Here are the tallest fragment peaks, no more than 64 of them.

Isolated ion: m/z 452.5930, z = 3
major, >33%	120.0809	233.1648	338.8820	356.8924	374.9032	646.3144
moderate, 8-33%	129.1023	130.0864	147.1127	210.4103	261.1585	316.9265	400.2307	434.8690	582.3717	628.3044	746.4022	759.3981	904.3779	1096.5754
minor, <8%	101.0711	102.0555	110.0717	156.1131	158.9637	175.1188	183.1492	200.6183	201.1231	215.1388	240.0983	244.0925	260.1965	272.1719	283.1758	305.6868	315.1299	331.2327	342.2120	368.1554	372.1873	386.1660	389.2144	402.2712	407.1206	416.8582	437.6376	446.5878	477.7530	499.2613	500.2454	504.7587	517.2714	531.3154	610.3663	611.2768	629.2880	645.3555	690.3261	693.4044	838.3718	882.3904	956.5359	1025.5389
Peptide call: KRDPLTNEAAIK
Probability: 0.99
Formula: C58H102N18O19
Monoisotopic mass: 1354.7569 Da
Bonds covered: 8 of 11
Protein match: NADH-quinone oxidoreductase subunit N (nuoN, A0A2K5APA2)
Residues: 153-164
Species: Candidatus Nitrosocaldus
Measured neutral mass: 1354.757 Da
Ions assigned:
immonium E: 102.0555
y1-H2O: 129.1023
y1-NH3: 130.0864
y1: 147.1127
b3++: 200.6183
y2: 260.1965
b5++: 305.6868
y3: 331.2327
b3: 400.2307
y4: 402.2712
p-H2O+++: 446.5878
b8++: 477.7530
b9-NH3++: 504.7587
y5: 531.3154
a5: 582.3717
b5: 610.3663
y6: 645.3555
b6-H2O: 693.4044
y7: 746.4022
y9: 956.5359
b9: 1025.5389
b10: 1096.5754

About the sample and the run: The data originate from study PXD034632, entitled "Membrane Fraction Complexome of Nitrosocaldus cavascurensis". Organism(s): Candidatus Nitrosocaldus cavascurensis. The protein sample was treated with trypsin for digestion. Measured on Q Exactive HF. Where isotope peaks gave a fragment's charge, it was converted to its singly charged m/z.